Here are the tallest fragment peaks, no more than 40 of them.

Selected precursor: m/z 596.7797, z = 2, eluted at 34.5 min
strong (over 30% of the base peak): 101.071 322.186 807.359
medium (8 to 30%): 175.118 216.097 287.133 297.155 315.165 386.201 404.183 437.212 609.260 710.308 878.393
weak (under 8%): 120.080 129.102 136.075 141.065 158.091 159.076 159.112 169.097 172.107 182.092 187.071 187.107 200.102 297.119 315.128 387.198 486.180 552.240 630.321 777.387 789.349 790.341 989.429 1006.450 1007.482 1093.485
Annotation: y1 = 175.118 | y2 = 322.186 | y3 = 437.212 | y4 = 552.240 | y5 = 609.260 | y6 = 710.308 | y7 = 807.359 | y7++ = 404.183 | y8 = 878.393 | y9 = 1006.450 | y10 = 1093.485 | b2 = 187.107 | b3 = 315.165 | b4 = 386.201 | y1-NH3 = 158.091 | y7-H2O = 789.349 | y9-NH3 = 989.429 | b2-H2O = 169.097 | b3-H2O = 297.155 | a2 = 159.112 | internal TG-H2O = 141.065 | internal TG = 159.076 | internal QA-CO = 172.107 | internal QA = 200.102 | internal SQ = 216.097 | internal SQA = 287.133 | internal PTGN(deam)D = 486.180 | immonium Q = 101.071 | immonium F = 120.080
Putative IDs:
1. VSQAPTGN(deam)DFR | very high
PTMs: deamidation on N8
Molecular formula: C50H77N15O19
Explained intensity: 90%
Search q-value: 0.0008
Protein: Mechanosensing system component YbdG (VC_0265, Q9KV91)
Organism: Vibrio cholerae
Precursor neutral mass: 1191.545 Da

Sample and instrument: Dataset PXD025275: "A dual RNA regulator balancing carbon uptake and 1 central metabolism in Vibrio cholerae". Sample origin: Vibrio cholerae O1 biovar El Tor str. N16961. Anti-FLAG co-immunoprecipitation from mid-log LB cultures; SP3 cleanup, reduction, alkylation, trypsin digestion; nanoLC on Acclaim PepMap C18 (50 cm) coupled to Q Exactive Plus; Proteome Discoverer SequestHT search. The sample: material: cell lysate immunoprecipitate; genotype: wild type with SPA-tagged vcdP over-expression plasmid; treatment: anti-FLAG pull-down; medium: LB; time: mid-log phase. enzyme=trypsin. Instrument and fragmentation method: Q Exactive Plus, HCD.